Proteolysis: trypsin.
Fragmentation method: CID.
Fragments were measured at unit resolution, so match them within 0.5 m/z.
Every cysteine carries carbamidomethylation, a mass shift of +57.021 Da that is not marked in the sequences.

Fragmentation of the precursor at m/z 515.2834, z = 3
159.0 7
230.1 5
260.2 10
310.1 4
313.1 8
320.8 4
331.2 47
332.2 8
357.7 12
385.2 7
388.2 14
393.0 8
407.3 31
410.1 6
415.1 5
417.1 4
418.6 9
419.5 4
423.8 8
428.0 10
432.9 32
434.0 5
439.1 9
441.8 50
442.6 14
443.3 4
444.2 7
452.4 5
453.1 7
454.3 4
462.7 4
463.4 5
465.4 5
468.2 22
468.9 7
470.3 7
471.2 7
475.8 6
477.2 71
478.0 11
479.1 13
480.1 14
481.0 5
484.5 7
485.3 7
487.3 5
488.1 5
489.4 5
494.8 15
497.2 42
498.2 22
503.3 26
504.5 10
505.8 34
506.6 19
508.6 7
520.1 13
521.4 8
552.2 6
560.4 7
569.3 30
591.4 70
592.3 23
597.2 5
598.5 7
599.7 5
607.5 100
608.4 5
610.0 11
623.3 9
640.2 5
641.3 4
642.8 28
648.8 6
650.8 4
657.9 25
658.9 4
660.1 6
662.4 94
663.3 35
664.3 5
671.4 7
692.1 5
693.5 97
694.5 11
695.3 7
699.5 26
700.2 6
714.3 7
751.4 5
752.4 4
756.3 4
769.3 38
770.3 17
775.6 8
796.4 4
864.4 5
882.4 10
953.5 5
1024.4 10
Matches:
- SAATPPDELAALFLK [99%]
Mods: none
Chemical formula: C71H114N16O22
Theoretical neutral mass: 1542.8294 Da
Precursor error: -0.6 ppm
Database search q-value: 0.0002
Fragment matches: y2 at 260.2; y3 at 407.3; y5 at 591.4; y6 at 662.4; y7 at 775.6; y7 2+ at 388.2; y11 2+ at 607.5; y12 2+ at 657.9; y13 2+ at 693.5; b2 at 159.0; b3 at 230.1; b4 at 331.2; b7 at 640.2; b8 at 769.3; b9 at 882.4; b9 2+ at 441.8; b10 at 953.5; b10 2+ at 477.2; b11 at 1024.4; b12 2+ at 569.3; b13 2+ at 642.8; b14 2+ at 699.5; y4-NH3 at 503.3; b4-H2O at 313.1; b9-H2O at 864.4; b9-H2O 2+ at 432.9; b10-H2O 2+ at 468.2; a6 at 497.2; y5 iso1 at 592.3; y6 iso1 at 663.3; b8 iso1 at 770.3